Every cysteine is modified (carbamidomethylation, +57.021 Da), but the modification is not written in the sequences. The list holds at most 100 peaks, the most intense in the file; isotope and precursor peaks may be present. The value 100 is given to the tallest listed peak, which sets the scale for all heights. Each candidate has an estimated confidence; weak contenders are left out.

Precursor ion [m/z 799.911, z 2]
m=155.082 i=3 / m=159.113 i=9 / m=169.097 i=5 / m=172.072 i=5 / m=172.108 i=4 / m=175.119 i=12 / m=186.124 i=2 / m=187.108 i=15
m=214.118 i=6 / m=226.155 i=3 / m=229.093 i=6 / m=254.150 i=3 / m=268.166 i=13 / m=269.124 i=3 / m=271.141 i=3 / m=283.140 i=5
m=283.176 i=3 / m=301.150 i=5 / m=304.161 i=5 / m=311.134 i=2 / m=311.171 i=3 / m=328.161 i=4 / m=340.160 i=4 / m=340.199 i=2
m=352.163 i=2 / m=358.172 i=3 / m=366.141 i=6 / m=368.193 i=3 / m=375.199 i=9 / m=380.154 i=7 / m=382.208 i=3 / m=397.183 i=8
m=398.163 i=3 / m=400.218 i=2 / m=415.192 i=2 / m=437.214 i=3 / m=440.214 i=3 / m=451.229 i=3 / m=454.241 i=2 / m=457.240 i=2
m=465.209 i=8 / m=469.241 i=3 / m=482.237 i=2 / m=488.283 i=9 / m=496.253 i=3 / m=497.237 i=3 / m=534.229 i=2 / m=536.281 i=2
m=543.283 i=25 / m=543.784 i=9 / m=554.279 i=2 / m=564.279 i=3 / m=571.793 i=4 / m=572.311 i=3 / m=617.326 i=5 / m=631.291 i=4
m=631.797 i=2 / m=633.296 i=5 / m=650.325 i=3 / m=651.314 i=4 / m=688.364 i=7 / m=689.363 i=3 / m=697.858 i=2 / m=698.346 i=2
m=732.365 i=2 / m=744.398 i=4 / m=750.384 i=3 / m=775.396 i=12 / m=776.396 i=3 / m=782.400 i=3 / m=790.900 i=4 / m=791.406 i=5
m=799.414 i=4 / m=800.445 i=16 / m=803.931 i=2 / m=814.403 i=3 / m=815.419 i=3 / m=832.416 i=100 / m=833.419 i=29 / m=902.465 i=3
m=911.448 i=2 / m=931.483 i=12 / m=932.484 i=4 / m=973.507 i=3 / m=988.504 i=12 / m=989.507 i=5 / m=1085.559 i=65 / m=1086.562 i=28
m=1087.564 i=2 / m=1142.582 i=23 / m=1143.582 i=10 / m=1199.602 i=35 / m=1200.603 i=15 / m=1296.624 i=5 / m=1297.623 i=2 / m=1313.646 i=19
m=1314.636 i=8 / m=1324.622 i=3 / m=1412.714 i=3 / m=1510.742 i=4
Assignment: VSVNGGPGVGSAELAER - 99%
Modified residues: none | Molecular formula: C66H111N21O25 | Matched intensity: 80% | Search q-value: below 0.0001 | Protein match: SnoaL-like polyketide cyclase (FRAAL4775, Q0RGH1) | Location: 65-81 | Neutral mass: 1597.807 Da | Stretches of unproven order: none
Peak identities:
m/z 175.12: y1
m/z 304.16: y2
m/z 375.20: y3
m/z 488.28: y4
m/z 617.33: y5
m/z 688.36: y6
m/z 775.40: y7
m/z 832.42: y8
m/z 931.48: y9
m/z 988.50: y10
m/z 1085.56: y11
m/z 543.28: y11^2
m/z 1142.58: y12
m/z 571.79: y12^2
m/z 1199.60: y13
m/z 1313.65: y14
m/z 1412.71: y15
m/z 750.38: y16^2
m/z 187.11: b2
m/z 400.22: b4
m/z 457.24: b5
m/z 358.17: y3-17
m/z 814.40: y8-18
m/z 1296.62: y14-17
m/z 697.86: y15-18^2
m/z 698.35: y15-17^2
m/z 169.10: b2-18
m/z 268.17: b3-18
m/z 382.21: b4-18
m/z 440.21: b5-17
m/z 496.25: b6-18
m/z 497.24: b6-17
m/z 650.33: b8-18
m/z 651.31: b8-17
m/z 159.11: a2
m/z 790.90: precursor-18^2
m/z 155.08: internal GP
m/z 172.07: internal NG
m/z 186.12: internal VN-28
m/z 214.12: internal VN
m/z 229.09: internal NGG
m/z 254.15: internal PGV
m/z 269.12: internal GGPG
m/z 271.14: internal VNG
m/z 283.14: internal SVN-18
m/z 301.15: internal SVN
m/z 311.17: internal GPGV
m/z 328.16: internal VNGG
m/z 469.24: internal PGVGSA
m/z 543.78: y11^2+i
m/z 689.36: y6+i
m/z 776.40: y7+i
m/z 791.41: precursor-18^2+i
m/z 833.42: y8+i
m/z 932.48: y9+i
m/z 989.51: y10+i
m/z 1086.56: y11+i
m/z 1087.56: y11+2i
m/z 1143.58: y12+i
m/z 1200.60: y13+i
m/z 1297.62: y14-17+i
Looks chimeric with: SGSATSAATGPPAPTAVASATATQPAR/3 at m/z 799.74, with y5 572.31, y7 744.40, y9 902.47, y10 973.51

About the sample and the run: The sample originates from Frankia alni ACN14a. Sample details: strain: ACN14a. Protease used: trypsin. Data were collected on Q Exactive.